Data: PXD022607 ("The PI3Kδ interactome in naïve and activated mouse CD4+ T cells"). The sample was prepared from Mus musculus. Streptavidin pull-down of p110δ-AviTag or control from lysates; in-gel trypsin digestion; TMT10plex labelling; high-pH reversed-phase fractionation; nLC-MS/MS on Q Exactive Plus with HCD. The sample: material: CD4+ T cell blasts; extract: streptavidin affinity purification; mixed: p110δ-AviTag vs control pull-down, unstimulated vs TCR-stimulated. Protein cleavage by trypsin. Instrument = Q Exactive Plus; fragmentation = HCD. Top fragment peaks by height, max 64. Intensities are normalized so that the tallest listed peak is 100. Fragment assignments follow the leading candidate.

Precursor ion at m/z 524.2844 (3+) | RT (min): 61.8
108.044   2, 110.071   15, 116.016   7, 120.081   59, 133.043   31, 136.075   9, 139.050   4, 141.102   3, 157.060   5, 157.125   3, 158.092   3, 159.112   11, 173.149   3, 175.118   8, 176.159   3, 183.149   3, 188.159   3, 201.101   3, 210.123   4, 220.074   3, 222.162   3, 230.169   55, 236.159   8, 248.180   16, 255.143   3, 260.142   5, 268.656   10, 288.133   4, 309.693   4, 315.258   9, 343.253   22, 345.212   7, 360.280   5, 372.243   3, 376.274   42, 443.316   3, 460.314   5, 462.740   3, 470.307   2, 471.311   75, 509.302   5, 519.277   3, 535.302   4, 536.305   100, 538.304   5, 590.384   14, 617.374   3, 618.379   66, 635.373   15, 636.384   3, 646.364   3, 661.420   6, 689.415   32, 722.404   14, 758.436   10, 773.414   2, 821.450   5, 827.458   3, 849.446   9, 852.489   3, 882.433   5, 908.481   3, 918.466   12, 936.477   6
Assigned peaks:
y1 +K[TMT6plex]	376.274
y2 +C[Carbamidomethyl]	536.305
y2++	268.656
y3 +V	635.373
y4 +S	722.404
y5 +C[Carbamidomethyl]	882.433
b1 +[TMT6plex]-I	343.253
b2 +Q	471.311
b3 +F	618.379
b4 +A	689.415
b5 +C[Carbamidomethyl]	849.446
b6 +S	936.477
y2-NH3	519.277
y2-NH3++	260.142
b6-H2O	918.466
a1	315.258
a2	443.316
a3	590.384
a4	661.420
a5	821.450
a6	908.481
Imm-F	120.081
Imm-C(cam)	133.043
intact tag	230.169
What it could be:
1. [TMT6plex]-IQFAC[Carbamidomethyl]SVC[Carbamidomethyl]K[TMT6plex] (99%)
Modified residues: a TMT 6/10/11-plex tag on the N-terminus, carbamidomethylation on C5, carbamidomethylation on C8 and a TMT 6/10/11-plex tag on K9
Chemical formula: C63[13C]8H117N15[15N]2O18S2
Monoisotopic mass: 1569.8413 Da
Precursor error: -6.3 ppm
Backbone bonds with an ion: 8 of 8
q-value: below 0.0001
Source protein: A-kinase anchor protein 8 (Akap8, Q9DBR0)
Precursor neutral mass: 1569.831 Da
Stretches of unproven order: none